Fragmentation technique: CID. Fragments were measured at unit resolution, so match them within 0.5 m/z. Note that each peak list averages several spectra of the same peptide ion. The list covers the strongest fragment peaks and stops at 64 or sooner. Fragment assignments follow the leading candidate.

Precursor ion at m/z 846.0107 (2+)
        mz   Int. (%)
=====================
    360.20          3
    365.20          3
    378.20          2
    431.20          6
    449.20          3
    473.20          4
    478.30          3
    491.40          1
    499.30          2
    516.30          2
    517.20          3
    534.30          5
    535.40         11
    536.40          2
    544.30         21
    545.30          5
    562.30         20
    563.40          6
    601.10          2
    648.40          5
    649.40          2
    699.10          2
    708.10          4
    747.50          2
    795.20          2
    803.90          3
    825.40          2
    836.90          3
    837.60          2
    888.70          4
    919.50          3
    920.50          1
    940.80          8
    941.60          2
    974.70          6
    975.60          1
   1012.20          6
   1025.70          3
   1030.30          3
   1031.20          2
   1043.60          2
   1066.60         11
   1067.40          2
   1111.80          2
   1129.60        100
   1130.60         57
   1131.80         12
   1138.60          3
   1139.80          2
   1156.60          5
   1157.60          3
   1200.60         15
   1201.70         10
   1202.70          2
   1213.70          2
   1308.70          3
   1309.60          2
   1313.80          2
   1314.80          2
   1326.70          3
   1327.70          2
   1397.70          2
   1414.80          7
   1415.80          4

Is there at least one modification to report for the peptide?
None.

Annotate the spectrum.
ion	m/z
b3-H2O	360.20
y3	365.20
b4-H2O	473.20
y4	478.30
a5	534.30
y5	535.40
y5 iso1	536.40
b5-H2O	544.30
b5-H2O iso1	545.30
b5	562.30
b5 iso1	563.40
y6	648.40
y6 iso1	649.40
y7	747.50
b8-H2O	825.40
precursor-H2O^2	836.90
y9	919.50
y9 iso1	920.50
b10	1043.60
y11	1129.60
y11 iso1	1130.60
b11-H2O	1138.60
b11	1156.60
b11 iso1	1157.60
y12	1200.60
y12 iso1	1201.70
b12	1213.70
b13-H2O	1308.70
b13-H2O iso1	1309.60
y13	1313.80
y13 iso1	1314.80
b13	1326.70
b13 iso1	1327.70
y14	1414.80
y14 iso1	1415.80

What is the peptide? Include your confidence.
#1 YITLAPIATVLGLAFK - confident

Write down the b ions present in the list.
b5, b10, b11, b12 and b13.

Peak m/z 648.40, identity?
m/z 648.40, ion y6, the last 6 residues (LGLAFK), charge 1+.

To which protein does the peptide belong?
Acyl-coenzyme A dehydrogenase (fadE, Q47146), residues 279 to 294.

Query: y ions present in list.
y3, y4, y5, y6, y7, y9, y11, y12, y13 and y14.